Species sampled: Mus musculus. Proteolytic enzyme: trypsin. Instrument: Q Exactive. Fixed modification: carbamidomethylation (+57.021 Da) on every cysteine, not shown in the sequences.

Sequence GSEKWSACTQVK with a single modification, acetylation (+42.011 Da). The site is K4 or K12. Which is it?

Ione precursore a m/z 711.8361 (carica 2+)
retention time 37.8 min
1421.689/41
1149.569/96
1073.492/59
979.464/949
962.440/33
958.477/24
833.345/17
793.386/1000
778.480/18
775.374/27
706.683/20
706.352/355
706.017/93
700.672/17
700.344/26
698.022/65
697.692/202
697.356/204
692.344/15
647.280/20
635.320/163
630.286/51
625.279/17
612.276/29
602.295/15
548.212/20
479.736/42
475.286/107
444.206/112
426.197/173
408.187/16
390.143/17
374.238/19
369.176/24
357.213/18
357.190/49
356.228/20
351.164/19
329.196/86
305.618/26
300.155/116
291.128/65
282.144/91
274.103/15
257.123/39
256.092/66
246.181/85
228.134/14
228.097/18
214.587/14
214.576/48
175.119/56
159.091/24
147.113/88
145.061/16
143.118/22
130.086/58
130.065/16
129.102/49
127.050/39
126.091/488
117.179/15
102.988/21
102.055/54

Modification at K4 explains y6 at 706.352, y7 at 793.386 and y8 at 979.464; modification at K12 does not. So it is K4: GSEK[Acetyl]WSACTQVK.

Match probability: 99%
Assigned peaks: 102.055 (immonium E), 126.091 (immonium K(ac)-NH3), 127.050 (b2-H2O), 129.102 (y1-H2O), 130.086 (y1-NH3), 143.118 (immonium K(ac)), 145.061 (b2), 147.113 (y1), 159.091 (immonium W), 228.134 (QV internal), 246.181 (y2), 256.092 (b3-H2O), 274.103 (b3), 282.144 (EK[Acetyl]-H2O internal), 300.155 (EK[Acetyl] internal), 329.196 (K[Acetyl]W-CO internal), 356.228 (y3-H2O), 357.190 (K[Acetyl]W internal), 357.213 (y3-NH3), 374.238 (y3), 390.143 (CTQ internal), 426.197 (b4-H2O), 444.206 (b4), 475.286 (y4), 602.295 (a5), 612.276 (b5-H2O), 630.286 (b5), 635.320 (y5), 706.352 (y6), 775.374 (y7-H2O), 793.386 (y7), 962.440 (y8-NH3), 979.464 (y8), 1149.569 (y9)